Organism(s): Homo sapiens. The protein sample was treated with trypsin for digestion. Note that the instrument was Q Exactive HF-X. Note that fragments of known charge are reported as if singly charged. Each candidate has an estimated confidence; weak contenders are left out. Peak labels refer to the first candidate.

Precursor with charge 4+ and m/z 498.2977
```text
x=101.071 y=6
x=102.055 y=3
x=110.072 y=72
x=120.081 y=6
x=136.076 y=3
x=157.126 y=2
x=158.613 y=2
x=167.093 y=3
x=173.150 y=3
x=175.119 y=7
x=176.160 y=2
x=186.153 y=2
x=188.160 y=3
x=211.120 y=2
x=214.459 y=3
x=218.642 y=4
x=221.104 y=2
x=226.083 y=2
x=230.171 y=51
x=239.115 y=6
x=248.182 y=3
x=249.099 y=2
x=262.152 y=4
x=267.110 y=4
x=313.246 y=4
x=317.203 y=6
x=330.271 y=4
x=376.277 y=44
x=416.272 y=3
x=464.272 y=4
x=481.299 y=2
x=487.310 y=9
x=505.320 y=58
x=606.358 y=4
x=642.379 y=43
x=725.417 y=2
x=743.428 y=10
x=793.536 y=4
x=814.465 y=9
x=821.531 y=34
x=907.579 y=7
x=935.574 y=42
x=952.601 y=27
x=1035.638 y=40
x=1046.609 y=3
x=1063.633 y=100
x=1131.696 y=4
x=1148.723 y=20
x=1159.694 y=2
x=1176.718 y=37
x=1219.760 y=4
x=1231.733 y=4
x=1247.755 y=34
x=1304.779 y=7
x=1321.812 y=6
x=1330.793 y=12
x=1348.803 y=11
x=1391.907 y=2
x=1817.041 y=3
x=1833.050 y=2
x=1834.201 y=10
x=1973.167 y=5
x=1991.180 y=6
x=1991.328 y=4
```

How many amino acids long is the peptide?
11 residues in total.

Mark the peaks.
376.277 [y1], 505.320 [y2], 642.379 [y3], 743.428 [y4], 814.465 [y5], 317.203 [b1], 464.272 [b2], 821.531 [b3], 935.574 [b4], 1063.633 [b5], 1176.718 [b6], 1247.755 [b7], 1348.803 [b8], 487.310 [y2-H2O], 725.417 [y4-H2O], 1046.609 [b5-NH3], 1159.694 [b6-NH3], 1330.793 [b8-H2O], 793.536 [a3], 907.579 [a4], 1035.638 [a5], 1148.723 [a6], 1219.760 [a7], 211.120 [internal TH-CO], 221.104 [internal TH-H2O], 239.115 [internal TH], 249.099 [internal HE-H2O], 267.110 [internal HE], 101.071 [imm Q], 102.055 [imm E], 110.072 [imm H], 120.081 [imm F], 230.171 [intact tag]

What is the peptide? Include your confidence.
[+229.1629]-SFK[+229.1629]NQIATHEK[+229.1629]
Posterior probability: 99%

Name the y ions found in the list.
y1, y2, y3, y4 and y5.

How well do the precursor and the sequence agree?
m/z calculated: 498.2977. Resulting error: 0.0 ppm.